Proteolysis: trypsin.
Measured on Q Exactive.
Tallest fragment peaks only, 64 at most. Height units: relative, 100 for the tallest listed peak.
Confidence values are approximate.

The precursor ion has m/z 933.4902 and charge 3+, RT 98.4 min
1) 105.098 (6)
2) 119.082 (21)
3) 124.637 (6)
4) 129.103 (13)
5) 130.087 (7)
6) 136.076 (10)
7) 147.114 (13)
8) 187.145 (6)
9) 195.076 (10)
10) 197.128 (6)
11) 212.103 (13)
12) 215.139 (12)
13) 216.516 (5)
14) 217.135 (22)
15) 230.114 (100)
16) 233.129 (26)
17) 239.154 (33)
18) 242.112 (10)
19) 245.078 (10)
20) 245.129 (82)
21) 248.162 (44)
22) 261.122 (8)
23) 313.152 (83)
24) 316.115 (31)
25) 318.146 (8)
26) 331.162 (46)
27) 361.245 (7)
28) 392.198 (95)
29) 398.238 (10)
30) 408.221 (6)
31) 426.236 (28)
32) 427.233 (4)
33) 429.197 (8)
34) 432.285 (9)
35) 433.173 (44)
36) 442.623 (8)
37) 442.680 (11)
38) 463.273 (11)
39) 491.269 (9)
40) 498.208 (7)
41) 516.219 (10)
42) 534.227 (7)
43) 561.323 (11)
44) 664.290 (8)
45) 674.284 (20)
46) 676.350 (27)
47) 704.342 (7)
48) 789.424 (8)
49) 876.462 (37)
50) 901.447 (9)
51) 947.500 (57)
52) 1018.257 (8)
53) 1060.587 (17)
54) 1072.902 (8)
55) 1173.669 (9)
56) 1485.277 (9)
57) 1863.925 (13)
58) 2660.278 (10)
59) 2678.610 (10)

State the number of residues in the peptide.
26 amino acid residues.

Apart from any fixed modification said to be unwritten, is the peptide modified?
No.

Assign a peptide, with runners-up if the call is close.
TQTLPFFVPYGDTGTLLASIDEAITK, near certain

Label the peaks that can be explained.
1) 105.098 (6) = unknown
2) 119.082 (21) = unknown
3) 124.637 (6) = unknown
4) 129.103 (13) = y1-H2O
5) 130.087 (7) = y1-NH3
6) 136.076 (10) = imm. Y
7) 147.114 (13) = y1
8) 187.145 (6) = int. TL-CO
9) 195.076 (10) = unknown
10) 197.128 (6) = int. VP
11) 212.103 (13) = b2-H2O
12) 215.139 (12) = int. TL
13) 216.516 (5) = unknown
14) 217.135 (22) = int. PF-CO
15) 230.114 (100) = b2
16) 233.129 (26) = int. PY-CO
17) 239.154 (33) = unknown
18) 242.112 (10) = unknown
19) 245.078 (10) = int. DE
20) 245.129 (82) = int. PF
21) 248.162 (44) = y2
22) 261.122 (8) = int. PY
23) 313.152 (83) = b3-H2O
24) 316.115 (31) = int. DEA
25) 318.146 (8) = int. PYG
26) 331.162 (46) = b3
27) 361.245 (7) = y3
28) 392.198 (95) = int. PFF
29) 398.238 (10) = unknown
30) 408.221 (6) = unknown
31) 426.236 (28) = b4-H2O
32) 427.233 (4) = unknown
33) 429.197 (8) = int. IDEA
34) 432.285 (9) = y4
35) 433.173 (44) = int. PYGD
36) 442.623 (8) = unknown
37) 442.680 (11) = unknown
38) 463.273 (11) = unknown
39) 491.269 (9) = unknown
40) 498.208 (7) = unknown
41) 516.219 (10) = unknown
42) 534.227 (7) = unknown
43) 561.323 (11) = y5
44) 664.290 (8) = unknown
45) 674.284 (20) = unknown
46) 676.350 (27) = y6
47) 704.342 (7) = unknown
48) 789.424 (8) = y7
49) 876.462 (37) = y8
50) 901.447 (9) = unknown
51) 947.500 (57) = y9
52) 1018.257 (8) = unknown
53) 1060.587 (17) = y10
54) 1072.902 (8) = unknown
55) 1173.669 (9) = y11
56) 1485.277 (9) = unknown
57) 1863.925 (13) = unknown
58) 2660.278 (10) = unknown
59) 2678.610 (10) = unknown

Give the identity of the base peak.
Peak m/z 230.114 -> b2: the first 2 residues (TQ), charge 1+.

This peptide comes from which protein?
Pyrrolo-quinoline quinone repeat domain-containing protein (HMPREF9195_00865, A0AA87TFB3, Treponema medium), residues 389 to 414.

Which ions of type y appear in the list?
y1, y2, y3, y4, y5, y6, y7, y8, y9, y10 and y11.